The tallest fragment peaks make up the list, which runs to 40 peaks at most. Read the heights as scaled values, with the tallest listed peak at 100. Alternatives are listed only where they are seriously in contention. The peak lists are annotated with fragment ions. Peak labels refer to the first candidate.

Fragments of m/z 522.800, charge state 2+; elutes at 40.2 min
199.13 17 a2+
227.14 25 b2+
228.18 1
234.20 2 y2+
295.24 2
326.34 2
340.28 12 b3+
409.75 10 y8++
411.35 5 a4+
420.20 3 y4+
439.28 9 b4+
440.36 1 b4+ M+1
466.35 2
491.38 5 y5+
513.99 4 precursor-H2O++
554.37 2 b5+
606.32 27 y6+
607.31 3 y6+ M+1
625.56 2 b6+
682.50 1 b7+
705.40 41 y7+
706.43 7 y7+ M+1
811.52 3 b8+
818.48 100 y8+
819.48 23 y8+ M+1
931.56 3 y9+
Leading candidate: LLLVDAGESK
Estimated probability: 99%
Elemental formula: C46H81N11O16; Theoretical neutral mass: 1043.5863 Da; Explained intensity: 98%; Cleavages seen: 8 of 9; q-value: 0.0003; Measured neutral mass: 1043.585 Da; Order taken from the database: S9-K10

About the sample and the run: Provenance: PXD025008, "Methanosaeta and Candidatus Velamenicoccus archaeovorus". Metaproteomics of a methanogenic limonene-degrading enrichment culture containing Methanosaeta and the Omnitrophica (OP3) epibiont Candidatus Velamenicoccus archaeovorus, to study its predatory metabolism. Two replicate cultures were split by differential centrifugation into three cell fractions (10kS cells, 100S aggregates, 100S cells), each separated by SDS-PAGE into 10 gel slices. Conditions of this sample: run type: fraction series; organism: Methanosaeta and Candidatus Velamenicoccus archaeovorus (enrichment culture); material: cells; medium: methanogenic medium with limonene as carbon source; fraction: gel slice 10. Peptides were generated by digestion with trypsin. For these measurements the instrument was LTQ Orbitrap Velos and fragmentation was done by CID. Fragments were measured at unit resolution, so match them within 0.5 m/z.